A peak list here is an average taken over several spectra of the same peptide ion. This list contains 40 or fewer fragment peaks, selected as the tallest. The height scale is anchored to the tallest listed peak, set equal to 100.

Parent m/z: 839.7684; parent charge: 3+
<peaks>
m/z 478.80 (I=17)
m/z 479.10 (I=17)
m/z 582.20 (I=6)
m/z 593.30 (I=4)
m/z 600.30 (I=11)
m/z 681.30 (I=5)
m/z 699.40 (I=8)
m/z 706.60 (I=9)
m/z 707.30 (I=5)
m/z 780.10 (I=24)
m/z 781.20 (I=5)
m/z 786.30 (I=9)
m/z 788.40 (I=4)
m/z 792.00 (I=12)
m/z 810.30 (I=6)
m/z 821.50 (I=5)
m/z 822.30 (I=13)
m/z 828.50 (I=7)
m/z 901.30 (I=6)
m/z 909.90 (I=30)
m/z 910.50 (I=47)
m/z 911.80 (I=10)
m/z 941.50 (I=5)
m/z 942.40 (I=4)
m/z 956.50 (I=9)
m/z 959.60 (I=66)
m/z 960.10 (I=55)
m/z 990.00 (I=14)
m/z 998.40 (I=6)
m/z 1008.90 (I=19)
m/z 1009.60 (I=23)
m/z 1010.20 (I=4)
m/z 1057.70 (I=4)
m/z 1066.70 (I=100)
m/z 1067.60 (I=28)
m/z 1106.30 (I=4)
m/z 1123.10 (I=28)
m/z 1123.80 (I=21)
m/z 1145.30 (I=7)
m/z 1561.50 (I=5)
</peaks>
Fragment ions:
788.40 y7
956.50 y9
478.80 y9^2
706.60 y13^2
780.10 y14^2
909.90 y16^2
1008.90 y18^2
1066.70 y19^2
1123.10 y20^2
792.00 y21^3
600.30 b6
828.50 b8
1106.30 b10
1057.70 y19-H2O^2
582.20 b6-H2O
681.30 b7-H2O
810.30 b8-H2O
941.50 b9-H2O
959.60 y17^2 or b9
Match: GSQIDVVEMFDQVIPAADKDIVK - fairly high, 90%
Share of listed intensity explained: 55%
Cleavages seen: 11 of 22
Protein's organism: Escherichia coli

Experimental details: The material is from Escherichia coli. Fragmented by CID. Fragment m/z values are accurate only to about 0.5.